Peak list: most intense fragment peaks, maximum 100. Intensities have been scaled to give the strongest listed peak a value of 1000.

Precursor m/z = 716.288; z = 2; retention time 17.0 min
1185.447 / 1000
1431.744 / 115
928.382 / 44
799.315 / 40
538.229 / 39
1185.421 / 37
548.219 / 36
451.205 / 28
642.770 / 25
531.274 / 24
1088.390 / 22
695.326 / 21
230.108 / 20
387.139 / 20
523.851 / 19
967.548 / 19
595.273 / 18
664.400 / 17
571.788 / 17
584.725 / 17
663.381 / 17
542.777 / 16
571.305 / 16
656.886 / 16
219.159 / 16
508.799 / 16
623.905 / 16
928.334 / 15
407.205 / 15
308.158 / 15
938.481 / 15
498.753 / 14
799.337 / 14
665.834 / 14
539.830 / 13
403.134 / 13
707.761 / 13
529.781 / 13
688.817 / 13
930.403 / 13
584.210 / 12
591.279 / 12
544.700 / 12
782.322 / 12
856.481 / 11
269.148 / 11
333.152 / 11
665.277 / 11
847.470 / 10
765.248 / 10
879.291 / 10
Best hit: FVPC(cam)ETC(cam)SGSC(cam)K
How sure: 90%
Runners-up: n/a
Modified residues: carbamidomethylation on C4, carbamidomethylation on C7 and carbamidomethylation on C11; Calculated monoisotopic mass: 1430.5629 Da; Matched intensity: 12%; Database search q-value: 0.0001; Residues whose order the peaks leave open: T6-C7, G9-K12
What each peak is: 451.205 -> y4; 538.229 -> y5; 544.700 -> y9²⁺; 584.210 -> y10-H2O²⁺; 642.770 -> y11²⁺; 707.761 -> precursor-NH3²⁺; 799.315 -> y7; 928.334 -> y8; 1088.390 -> y9; 1185.421 -> y10

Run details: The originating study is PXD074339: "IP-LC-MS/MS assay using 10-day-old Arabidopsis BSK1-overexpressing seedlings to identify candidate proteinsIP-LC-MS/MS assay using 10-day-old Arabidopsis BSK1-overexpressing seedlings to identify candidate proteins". The analysed material came from Arabidopsis thaliana. Experimental condition: material: seedlings; time: 10 days; extract: anti-GFP immunoprecipitation. The sample was digested using trypsin. Tandem mass spectra were obtained on timsTOF Pro by means of CID fragmentation.